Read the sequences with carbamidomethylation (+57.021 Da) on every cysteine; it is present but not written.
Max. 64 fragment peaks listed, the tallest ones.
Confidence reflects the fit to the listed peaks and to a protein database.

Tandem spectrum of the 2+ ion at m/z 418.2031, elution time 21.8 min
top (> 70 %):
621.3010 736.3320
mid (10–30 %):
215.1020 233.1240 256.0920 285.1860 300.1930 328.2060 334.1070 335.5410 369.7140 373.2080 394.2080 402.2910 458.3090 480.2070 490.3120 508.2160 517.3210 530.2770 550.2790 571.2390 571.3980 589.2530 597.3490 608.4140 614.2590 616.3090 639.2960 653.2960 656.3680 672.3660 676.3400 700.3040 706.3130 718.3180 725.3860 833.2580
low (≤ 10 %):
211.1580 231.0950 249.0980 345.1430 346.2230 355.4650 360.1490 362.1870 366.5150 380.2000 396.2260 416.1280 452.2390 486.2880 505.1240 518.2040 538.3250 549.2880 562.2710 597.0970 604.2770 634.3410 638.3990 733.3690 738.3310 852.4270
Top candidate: VDLSMDR
Assignment confidence: 95%
Chemical formula: C33H58N10O13S | Error: +1.3 ppm | Bonds covered: 3 of 6 | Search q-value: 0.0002 | From protein: Protein involved in gliding motility SprA (SAMN05444388_101261, A0A1M5G5I4) | Residues: 2029-2035 | Order not shown by the fragments: S4-R7
Labelled peaks: 508.2160 y4, 621.3010 y5 +L, 736.3320 y6 +D, 215.1020 b2 +VD, 604.2770 y5-NH3, 718.3180 y6-H2O, 360.1490 y6-NH3++, 300.1930 a3, 334.1070 internal SMD

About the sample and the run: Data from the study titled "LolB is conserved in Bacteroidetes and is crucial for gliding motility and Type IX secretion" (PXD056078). The sample originates from Flavobacterium johnsoniae. Peptides were generated by digestion with trypsin. Mass spectrometer: timsTOF Pro.